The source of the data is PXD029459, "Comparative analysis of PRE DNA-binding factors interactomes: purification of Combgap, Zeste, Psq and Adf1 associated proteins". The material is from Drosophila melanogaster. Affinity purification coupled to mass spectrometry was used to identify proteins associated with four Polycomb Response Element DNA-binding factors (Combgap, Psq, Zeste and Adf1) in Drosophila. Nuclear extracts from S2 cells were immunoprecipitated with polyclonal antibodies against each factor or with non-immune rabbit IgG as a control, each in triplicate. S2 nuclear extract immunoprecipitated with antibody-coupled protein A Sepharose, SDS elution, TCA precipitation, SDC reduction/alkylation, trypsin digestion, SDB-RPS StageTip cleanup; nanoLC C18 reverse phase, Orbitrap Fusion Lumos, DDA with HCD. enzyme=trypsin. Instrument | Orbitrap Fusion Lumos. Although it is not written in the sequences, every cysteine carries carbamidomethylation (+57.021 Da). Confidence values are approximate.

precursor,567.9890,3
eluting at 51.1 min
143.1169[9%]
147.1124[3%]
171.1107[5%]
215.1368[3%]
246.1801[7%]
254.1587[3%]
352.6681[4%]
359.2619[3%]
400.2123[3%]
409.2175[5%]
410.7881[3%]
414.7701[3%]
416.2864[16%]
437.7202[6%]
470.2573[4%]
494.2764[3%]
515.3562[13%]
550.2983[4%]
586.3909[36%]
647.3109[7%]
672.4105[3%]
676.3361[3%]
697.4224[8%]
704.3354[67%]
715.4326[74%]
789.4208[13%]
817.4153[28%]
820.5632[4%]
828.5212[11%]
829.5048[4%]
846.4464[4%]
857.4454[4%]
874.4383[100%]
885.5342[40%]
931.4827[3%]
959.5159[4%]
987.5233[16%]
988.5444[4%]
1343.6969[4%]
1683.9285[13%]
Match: RPYTEGLGLEAVGIVK (almost certain, 99%)
Mods: none | Taxon: Drosophila melanogaster | Measured neutral mass: 1700.945 Da | Stretches of unproven order: R1-P2, Y3-E5
Annotation: y1 = 147.1124, y2 = 246.1801, y3 = 359.2619, y4 = 416.2864, y5 = 515.3562, y6 = 586.3909, y7 = 715.4326, y8 = 828.5212, y8^2 = 414.7701, y9 = 885.5342, b2 = 254.1587, b5 = 647.3109, b6 = 704.3354, b6^2 = 352.6681, b7 = 817.4153, b7^2 = 409.2175, b8 = 874.4383, b8^2 = 437.7202, b9 = 987.5233, b9^2 = 494.2764, b13 = 1343.6969, y7-H2O = 697.4224, b7-H2O^2 = 400.2123, a6 = 676.3361, a7 = 789.4208, a8 = 846.4464, internal GL-CO = 143.1169, internal GL = 171.1107